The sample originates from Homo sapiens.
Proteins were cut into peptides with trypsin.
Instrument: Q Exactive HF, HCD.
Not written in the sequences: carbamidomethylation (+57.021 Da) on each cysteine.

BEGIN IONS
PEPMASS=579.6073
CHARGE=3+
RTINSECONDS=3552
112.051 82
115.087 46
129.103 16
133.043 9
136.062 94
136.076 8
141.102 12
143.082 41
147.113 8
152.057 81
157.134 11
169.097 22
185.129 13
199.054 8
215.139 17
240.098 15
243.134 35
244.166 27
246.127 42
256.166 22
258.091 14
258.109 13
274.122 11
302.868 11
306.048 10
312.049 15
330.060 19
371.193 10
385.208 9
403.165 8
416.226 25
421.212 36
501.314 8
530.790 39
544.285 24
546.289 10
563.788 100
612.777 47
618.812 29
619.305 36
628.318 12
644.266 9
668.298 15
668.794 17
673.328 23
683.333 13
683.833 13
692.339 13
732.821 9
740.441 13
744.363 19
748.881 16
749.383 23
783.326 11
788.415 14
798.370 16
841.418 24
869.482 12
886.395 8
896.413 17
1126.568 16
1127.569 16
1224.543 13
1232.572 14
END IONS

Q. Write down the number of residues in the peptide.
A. Residue count: 15.

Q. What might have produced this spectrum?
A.
1) AALEQPCEGS[+79.9663]LTRPK	high, 95%

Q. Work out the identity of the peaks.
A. 115.087 is a2 | 129.103 is y1-H2O | 133.043 is immonium C(cam) | 143.082 is b2 | 147.113 is y1 | 244.166 is y2 | 256.166 is b3 | 371.193 is internal LEQ | 385.208 is b4 | 501.314 is y4 | 563.788 is y10-H3PO4^2 | 612.777 is y10^2 | 668.298 is y11-NH3^2 | 668.794 is y11-NH3^2 isotope | 692.339 is y12-H3PO4^2 | 732.821 is y12-NH3^2 | 740.441 is y7-H3PO4 | 748.881 is y13-H3PO4^2 | 749.383 is y13-H3PO4^2 isotope | 869.482 is y8-H3PO4 | 1126.568 is y10-H3PO4 | 1127.569 is y10-H3PO4 isotope | 1224.543 is y10